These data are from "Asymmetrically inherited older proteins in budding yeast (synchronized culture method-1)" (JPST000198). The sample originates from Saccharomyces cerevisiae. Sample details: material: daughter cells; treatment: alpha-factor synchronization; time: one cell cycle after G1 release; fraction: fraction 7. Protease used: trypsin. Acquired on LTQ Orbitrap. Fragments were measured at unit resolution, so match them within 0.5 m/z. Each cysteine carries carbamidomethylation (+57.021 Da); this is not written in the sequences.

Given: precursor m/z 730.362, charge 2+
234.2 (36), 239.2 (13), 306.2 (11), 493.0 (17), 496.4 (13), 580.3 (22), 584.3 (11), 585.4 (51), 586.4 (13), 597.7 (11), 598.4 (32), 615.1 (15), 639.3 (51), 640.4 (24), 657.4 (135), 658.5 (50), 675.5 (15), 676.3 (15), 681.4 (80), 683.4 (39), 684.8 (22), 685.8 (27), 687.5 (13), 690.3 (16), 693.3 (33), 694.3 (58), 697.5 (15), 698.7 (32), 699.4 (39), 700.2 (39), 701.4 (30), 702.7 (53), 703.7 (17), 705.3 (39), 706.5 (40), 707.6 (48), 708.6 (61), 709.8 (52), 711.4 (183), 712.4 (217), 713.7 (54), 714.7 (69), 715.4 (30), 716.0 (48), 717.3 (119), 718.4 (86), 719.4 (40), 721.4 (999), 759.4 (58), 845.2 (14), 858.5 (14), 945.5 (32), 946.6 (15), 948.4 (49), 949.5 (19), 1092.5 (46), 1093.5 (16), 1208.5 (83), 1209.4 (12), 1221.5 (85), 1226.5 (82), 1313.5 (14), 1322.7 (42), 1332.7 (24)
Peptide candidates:
  HTEFSVGSLFDSK(+6)	high, 99%
Molecular formula: C59[13C]6H96N16O22; Intensity explained: 36%; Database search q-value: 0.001; Organism: Saccharomyces cerevisiae; Neutral mass: 1458.709 Da
Peak identities:
234.2 36 ?
239.2 13 ?
306.2 11 ?
493.0 17 ?
496.4 13 ?
580.3 22 ?
584.3 11 ?
585.4 51 ?
586.4 13 ?
597.7 11 ?
598.4 32 y5-17
615.1 15 ?
639.3 51 ?
640.4 24 ?
657.4 135 ?
658.5 50 ?
675.5 15 ?
676.3 15 ?
681.4 80 ?
683.4 39 b6-18
684.8 22 ?
685.8 27 ?
687.5 13 ?
690.3 16 ?
693.3 33 ?
694.3 58 ?
697.5 15 ?
698.7 32 ?
699.4 39 ?
700.2 39 ?
701.4 30 ?
702.7 53 ?
703.7 17 ?
705.3 39 ?
706.5 40 ?
707.6 48 ?
708.6 61 ?
709.8 52 ?
711.4 183 ?
712.4 217 ?
713.7 54 ?
714.7 69 ?
715.4 30 ?
716.0 48 ?
717.3 119 ?
718.4 86 ?
719.4 40 ?
721.4 999 p-18^2+
759.4 58 y7
845.2 14 ?
858.5 14 ?
945.5 32 y9
946.6 15 y9 isotope
948.4 49 ?
949.5 19 ?
1092.5 46 y10
1093.5 16 y10 isotope
1208.5 83 ?
1209.4 12 ?
1221.5 85 y11
1226.5 82 ?
1313.5 14 ?
1322.7 42 y12
1332.7 24 ?